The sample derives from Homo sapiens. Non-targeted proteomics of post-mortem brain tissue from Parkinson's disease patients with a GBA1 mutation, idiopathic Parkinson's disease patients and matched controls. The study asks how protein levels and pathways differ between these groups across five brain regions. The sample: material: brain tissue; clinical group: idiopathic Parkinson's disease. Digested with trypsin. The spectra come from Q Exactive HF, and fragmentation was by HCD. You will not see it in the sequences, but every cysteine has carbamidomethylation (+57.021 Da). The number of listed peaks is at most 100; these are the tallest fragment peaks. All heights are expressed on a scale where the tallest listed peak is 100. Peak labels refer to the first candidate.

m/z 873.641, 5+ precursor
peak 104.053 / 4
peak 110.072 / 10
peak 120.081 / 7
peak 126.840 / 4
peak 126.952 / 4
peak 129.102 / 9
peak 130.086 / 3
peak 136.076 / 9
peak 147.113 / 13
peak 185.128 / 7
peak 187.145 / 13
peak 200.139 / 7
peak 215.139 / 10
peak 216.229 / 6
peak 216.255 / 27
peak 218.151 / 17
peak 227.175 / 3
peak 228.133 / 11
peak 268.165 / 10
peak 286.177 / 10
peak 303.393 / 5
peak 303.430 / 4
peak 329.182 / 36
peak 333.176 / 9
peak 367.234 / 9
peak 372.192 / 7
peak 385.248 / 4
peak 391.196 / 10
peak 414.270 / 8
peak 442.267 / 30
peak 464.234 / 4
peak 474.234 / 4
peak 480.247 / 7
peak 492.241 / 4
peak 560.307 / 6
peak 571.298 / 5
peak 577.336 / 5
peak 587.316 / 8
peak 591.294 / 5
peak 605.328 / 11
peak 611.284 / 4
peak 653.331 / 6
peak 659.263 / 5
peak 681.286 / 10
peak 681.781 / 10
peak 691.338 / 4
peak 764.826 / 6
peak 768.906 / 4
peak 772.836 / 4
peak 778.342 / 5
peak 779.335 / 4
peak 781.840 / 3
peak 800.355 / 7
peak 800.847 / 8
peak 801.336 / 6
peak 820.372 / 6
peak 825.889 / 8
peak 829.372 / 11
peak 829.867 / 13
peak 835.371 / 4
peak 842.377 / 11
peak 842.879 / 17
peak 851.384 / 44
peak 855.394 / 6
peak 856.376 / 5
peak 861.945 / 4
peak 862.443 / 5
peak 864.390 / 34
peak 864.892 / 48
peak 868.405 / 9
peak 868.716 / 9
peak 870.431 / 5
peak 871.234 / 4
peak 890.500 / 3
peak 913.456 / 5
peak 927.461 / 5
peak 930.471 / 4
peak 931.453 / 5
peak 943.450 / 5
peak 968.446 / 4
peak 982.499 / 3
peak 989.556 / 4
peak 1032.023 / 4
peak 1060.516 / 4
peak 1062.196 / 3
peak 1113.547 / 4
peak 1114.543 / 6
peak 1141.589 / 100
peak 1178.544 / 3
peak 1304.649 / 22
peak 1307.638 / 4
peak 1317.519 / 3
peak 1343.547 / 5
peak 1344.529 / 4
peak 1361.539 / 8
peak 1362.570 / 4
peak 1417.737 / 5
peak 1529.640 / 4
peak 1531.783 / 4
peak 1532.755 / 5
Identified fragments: Imm-M = 104.053; Imm-H = 110.072; Imm-F = 120.081; y_1-H2O = 129.102; y_1-NH3 = 130.086; Imm-Y = 136.076; y_1 = 147.113; b_3 = 372.192; y_8(2+) = 464.234; y_6 = 691.338; y_14(2+) = 768.906; y_16(2+) = 861.945; y_16(2+)+i = 862.443; y_8 = 927.461; y_17(2+) = 930.471; b_24(3+) = 943.450; y_28(3+) = 1062.196; b_29(3+) = 1113.547
Interpretation: [Gln->pyro-Glu]-QFLMSDKPLHLEASLDKEIYYHGEPISVNVHVTNNTNK (prob. 0.60)
Precursor neutral mass: 4363.169 Da
Further peaks fit a co-eluting peptide: TINLYPLTNYTFGTK (2+), giving b_2 = 215.139; b_3 = 329.182; b_4 = 442.267; b_5 = 605.328; y_8 = 931.453; y_10 = 1141.589; y_11 = 1304.649; y_12 = 1417.737; y_13 = 1531.783